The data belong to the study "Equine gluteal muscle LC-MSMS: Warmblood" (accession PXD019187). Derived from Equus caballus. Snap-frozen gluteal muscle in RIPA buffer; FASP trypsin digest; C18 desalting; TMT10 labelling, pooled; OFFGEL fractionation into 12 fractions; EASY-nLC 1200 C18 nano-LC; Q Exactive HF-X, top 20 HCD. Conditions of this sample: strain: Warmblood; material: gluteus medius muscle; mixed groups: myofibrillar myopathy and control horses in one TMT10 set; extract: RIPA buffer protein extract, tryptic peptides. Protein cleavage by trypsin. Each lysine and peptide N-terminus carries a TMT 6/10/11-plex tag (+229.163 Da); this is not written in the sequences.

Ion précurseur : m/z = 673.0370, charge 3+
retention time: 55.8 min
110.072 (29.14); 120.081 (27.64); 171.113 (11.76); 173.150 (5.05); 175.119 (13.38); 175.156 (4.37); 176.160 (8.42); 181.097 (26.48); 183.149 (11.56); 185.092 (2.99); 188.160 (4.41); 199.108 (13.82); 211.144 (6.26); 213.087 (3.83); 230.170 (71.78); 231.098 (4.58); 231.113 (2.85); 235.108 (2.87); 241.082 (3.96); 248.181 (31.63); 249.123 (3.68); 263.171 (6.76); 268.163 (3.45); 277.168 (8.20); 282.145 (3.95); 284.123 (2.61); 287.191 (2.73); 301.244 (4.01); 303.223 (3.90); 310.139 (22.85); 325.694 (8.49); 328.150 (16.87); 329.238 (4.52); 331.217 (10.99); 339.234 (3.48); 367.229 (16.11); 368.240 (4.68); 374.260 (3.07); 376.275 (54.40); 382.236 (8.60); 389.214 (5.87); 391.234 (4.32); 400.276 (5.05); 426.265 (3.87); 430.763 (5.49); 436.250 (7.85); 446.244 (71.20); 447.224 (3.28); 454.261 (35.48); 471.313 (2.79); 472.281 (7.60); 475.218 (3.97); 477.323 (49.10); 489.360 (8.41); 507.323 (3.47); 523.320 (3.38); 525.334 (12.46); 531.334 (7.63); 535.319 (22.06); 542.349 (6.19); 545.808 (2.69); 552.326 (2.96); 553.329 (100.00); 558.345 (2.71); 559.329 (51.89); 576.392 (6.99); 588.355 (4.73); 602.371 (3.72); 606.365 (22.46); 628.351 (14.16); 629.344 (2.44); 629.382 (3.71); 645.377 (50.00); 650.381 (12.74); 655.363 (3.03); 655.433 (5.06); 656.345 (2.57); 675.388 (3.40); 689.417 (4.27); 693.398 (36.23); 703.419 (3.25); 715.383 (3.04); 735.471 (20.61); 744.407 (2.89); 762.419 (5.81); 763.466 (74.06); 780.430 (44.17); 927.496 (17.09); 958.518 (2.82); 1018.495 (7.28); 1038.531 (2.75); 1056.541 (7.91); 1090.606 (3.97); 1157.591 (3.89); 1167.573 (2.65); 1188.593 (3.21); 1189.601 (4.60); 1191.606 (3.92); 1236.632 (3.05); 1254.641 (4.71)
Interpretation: HSVPLPTEFSSETK, probability 99%
Elemental formula: C85[13C]8H147N19[15N]2O28 | Monoisotopic mass: 2016.0934 Da | Bond coverage: 13 of 13 | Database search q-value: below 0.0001
What each peak is:
H immonium: 110.072
F immonium: 120.081
internal PT-CO: 171.113
internal PT-H2O: 181.097
internal PL-CO: 183.149
internal PT: 199.108
internal PL: 211.144
internal TE-H2O: 213.087
intact tag: 230.170
internal TE: 231.098
internal FS: 235.108
b(3)-H2O^2: 268.163
b(3)^2: 277.168
internal PTE-H2O: 310.139
b(4)^2: 325.694
internal PTE: 328.150
a(1): 339.234
b(1): 367.229
y(1): 376.275
b(5)^2: 382.236
a(2): 426.265
b(6)^2: 430.763
b(2)-H2O: 436.250
b(2): 454.261
b(7)-H2O^2: 472.281
internal PTEF: 475.218
y(2): 477.323
a(3): 525.334
b(3)-H2O: 535.319
b(8)^2: 545.808
b(3): 553.329
y(3)-H2O: 588.355
y(3): 606.365
b(4): 650.381
y(4)-H2O: 675.388
y(4): 693.398
a(5): 735.471
y(5)-H2O: 762.419
b(5): 763.466
y(5): 780.430
y(6): 927.496
y(7)-H2O: 1038.531
y(7): 1056.541
b(8): 1090.606
y(8): 1157.591
y(9)-H2O: 1236.632
y(9): 1254.641
Another precursor seems to contribute: VAAAFPGDVDR/2 at m/z 673.86, with y(1) 175.119, y(3) 389.214, b(2) 400.276, b(3) 471.313, b(4) 542.349, b(5) 689.417, b(8) 958.518, y(10) 1018.495